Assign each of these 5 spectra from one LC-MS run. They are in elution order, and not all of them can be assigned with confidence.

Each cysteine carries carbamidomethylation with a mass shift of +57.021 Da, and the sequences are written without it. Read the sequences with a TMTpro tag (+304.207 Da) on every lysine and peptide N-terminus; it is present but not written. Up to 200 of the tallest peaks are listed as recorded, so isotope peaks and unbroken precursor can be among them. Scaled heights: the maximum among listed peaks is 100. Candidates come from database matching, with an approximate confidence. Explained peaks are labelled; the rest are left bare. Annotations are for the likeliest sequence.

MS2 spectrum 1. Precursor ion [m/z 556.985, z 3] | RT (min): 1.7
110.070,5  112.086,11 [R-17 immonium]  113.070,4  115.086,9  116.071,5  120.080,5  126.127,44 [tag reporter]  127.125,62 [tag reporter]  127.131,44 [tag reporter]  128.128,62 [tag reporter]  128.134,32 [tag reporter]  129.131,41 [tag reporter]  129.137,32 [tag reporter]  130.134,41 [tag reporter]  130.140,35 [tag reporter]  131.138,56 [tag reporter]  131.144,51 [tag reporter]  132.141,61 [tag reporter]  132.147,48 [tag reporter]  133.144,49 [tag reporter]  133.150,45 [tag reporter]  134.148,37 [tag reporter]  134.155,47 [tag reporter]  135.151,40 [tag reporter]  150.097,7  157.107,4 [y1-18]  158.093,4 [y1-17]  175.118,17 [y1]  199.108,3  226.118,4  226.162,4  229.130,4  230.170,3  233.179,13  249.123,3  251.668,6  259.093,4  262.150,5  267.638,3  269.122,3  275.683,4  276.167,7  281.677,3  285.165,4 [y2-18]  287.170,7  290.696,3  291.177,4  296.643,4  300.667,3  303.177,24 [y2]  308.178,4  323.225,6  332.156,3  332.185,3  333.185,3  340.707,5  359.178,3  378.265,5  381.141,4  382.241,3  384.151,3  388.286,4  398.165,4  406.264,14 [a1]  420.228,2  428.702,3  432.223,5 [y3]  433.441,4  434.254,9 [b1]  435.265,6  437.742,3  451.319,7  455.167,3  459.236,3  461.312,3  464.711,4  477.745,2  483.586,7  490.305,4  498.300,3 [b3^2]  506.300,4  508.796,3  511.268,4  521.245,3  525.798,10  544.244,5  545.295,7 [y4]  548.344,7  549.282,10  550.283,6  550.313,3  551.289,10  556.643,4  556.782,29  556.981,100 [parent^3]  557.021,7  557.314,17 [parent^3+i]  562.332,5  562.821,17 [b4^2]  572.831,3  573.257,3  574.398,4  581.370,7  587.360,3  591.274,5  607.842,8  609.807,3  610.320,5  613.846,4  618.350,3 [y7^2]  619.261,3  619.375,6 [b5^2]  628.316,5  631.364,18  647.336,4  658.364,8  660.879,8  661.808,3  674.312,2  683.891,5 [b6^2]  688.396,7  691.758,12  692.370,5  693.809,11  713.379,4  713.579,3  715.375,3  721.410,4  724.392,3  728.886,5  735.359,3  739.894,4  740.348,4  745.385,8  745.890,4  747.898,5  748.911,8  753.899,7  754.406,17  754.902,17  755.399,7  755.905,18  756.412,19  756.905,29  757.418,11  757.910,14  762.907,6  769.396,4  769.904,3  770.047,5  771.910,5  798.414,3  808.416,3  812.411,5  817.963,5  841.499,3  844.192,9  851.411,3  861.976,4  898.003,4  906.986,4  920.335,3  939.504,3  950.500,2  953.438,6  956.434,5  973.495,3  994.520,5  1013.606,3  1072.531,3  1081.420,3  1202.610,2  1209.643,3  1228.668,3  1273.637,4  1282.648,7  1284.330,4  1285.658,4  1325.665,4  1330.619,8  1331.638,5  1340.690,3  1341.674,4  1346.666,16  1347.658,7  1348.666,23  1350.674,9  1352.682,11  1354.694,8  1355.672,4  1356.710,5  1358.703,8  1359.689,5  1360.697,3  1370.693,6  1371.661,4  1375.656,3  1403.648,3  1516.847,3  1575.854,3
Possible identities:
#1 EKEELEQR (confidence 55%)
#2 something unlisted (confidence 45%)
Observed mass: 1667.933 Da

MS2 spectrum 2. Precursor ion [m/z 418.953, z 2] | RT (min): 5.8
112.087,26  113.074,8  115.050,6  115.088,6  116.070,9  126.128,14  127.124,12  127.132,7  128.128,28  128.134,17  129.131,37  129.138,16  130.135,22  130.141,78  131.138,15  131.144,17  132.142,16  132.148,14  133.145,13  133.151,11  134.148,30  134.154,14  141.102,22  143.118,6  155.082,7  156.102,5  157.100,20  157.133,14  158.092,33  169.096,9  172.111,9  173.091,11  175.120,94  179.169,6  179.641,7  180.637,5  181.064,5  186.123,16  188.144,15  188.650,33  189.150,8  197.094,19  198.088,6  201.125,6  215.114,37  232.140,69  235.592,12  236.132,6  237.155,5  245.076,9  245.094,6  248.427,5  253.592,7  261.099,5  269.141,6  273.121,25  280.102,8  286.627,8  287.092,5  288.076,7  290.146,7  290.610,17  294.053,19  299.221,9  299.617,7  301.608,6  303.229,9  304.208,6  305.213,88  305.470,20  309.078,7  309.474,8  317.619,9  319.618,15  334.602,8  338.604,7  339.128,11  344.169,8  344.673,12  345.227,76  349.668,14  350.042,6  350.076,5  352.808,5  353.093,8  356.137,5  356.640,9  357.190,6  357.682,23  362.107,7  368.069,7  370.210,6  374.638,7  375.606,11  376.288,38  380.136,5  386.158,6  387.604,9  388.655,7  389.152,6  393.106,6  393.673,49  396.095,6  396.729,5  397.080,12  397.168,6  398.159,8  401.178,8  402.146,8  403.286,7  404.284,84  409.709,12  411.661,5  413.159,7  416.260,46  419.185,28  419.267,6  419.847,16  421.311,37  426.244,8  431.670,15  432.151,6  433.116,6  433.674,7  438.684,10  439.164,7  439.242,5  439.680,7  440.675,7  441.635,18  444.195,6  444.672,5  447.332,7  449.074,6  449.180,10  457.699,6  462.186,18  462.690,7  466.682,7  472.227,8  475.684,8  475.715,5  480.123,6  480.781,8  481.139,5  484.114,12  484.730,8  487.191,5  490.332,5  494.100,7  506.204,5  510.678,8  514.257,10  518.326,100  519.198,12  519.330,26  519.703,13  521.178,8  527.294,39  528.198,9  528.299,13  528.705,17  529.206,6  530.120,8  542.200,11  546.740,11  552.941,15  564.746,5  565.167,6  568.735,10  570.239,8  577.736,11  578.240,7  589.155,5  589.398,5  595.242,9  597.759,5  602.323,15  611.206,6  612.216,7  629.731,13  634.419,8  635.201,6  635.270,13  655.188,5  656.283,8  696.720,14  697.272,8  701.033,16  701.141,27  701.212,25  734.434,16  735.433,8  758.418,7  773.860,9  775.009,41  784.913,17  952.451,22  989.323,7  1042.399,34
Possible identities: none found
Observed mass: 835.891 Da

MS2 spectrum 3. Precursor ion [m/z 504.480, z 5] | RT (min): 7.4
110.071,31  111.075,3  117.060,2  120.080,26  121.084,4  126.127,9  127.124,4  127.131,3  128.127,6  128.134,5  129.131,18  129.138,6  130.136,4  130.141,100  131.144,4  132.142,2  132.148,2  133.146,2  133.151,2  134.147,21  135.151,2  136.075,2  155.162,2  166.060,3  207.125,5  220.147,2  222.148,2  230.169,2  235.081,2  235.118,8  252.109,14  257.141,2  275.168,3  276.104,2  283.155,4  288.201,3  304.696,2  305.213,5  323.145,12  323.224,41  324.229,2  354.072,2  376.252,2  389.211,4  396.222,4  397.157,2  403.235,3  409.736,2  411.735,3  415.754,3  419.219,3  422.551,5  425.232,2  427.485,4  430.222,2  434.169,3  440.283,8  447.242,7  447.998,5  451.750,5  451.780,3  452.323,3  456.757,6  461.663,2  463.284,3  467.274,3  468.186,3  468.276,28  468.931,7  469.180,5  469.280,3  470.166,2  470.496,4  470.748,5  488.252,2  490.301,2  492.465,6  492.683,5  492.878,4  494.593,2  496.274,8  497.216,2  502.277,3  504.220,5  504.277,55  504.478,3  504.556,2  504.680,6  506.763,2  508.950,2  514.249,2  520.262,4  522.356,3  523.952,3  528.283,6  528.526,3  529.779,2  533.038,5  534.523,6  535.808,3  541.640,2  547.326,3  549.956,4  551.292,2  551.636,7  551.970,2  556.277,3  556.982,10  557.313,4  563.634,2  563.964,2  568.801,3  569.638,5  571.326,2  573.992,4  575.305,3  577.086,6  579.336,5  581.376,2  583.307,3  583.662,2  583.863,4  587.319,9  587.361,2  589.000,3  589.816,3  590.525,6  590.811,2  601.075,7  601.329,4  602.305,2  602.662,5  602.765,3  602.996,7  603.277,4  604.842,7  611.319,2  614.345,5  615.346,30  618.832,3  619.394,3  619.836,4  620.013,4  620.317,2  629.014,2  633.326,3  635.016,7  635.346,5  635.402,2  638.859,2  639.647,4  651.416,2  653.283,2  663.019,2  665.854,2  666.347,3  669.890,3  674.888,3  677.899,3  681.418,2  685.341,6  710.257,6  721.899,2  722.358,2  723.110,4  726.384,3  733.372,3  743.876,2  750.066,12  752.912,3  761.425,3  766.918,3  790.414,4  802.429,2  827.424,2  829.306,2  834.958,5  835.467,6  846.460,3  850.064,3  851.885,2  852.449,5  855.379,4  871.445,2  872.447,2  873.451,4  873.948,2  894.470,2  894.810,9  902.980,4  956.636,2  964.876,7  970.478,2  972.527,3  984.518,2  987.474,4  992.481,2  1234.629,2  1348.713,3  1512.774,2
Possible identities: unassigned
Observed mass: 2517.364 Da

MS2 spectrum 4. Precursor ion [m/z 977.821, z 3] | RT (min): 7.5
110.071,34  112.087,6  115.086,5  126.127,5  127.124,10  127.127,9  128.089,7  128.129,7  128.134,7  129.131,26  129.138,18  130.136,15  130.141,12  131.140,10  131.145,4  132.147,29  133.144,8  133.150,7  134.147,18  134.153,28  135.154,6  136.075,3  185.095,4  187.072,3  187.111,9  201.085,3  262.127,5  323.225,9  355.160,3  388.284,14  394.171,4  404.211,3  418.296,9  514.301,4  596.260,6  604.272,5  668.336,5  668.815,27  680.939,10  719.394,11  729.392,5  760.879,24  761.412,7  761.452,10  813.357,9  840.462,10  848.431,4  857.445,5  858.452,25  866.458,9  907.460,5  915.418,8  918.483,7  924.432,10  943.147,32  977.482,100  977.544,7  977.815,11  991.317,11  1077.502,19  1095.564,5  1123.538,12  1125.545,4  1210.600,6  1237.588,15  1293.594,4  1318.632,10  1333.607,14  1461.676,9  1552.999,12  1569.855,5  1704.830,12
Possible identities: unidentified
Observed mass: 2930.441 Da

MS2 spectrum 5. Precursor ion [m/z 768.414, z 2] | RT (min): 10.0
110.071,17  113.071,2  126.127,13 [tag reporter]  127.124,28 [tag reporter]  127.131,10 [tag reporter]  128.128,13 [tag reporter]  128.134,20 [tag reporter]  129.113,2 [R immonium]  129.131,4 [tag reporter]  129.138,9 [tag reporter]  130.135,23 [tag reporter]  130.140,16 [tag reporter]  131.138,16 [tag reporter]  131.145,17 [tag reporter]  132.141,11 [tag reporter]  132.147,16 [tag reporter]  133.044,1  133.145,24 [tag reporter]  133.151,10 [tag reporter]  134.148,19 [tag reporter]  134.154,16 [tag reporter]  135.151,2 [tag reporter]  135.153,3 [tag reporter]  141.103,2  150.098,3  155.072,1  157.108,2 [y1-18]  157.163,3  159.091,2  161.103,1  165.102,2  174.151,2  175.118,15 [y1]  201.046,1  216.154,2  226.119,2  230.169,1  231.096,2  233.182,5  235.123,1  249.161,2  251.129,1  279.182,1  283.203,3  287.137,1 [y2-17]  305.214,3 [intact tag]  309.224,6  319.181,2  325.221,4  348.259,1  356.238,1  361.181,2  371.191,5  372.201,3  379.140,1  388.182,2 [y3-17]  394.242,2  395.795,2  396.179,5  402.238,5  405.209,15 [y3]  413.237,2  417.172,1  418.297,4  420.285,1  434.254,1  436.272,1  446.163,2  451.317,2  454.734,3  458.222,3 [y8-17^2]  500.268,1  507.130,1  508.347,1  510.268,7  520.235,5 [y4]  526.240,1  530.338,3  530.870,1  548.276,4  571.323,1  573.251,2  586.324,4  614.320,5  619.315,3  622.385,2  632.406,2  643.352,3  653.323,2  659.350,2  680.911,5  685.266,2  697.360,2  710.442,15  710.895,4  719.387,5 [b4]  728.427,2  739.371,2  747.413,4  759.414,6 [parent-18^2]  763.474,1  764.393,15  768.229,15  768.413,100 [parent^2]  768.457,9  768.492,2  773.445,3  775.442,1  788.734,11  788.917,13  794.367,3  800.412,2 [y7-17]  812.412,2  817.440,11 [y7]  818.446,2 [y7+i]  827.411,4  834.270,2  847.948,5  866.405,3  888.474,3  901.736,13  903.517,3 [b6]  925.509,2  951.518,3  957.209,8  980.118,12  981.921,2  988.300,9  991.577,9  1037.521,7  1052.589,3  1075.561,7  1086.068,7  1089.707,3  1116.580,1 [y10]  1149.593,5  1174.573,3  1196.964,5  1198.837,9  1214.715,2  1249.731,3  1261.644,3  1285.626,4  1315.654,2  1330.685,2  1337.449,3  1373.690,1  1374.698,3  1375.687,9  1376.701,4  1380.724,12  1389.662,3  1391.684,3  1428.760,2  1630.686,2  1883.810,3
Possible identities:
#1 DLADALLDTER (confidence 65%)
#2 something unlisted (confidence 35%)
Observed mass: 1534.813 Da

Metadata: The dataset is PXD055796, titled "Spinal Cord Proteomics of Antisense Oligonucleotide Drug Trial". Material from Homo sapiens was analysed. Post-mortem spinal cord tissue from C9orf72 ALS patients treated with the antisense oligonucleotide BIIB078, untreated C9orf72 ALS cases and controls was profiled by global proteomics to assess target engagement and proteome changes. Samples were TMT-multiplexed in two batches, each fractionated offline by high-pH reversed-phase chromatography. The sample: run type: fraction series; material: spinal cord tissue; extract: high-pH reversed-phase peptide fraction; fraction: 49. Digested with trypsin. Recorded with HCD fragmentation (instrument: Orbitrap Astral).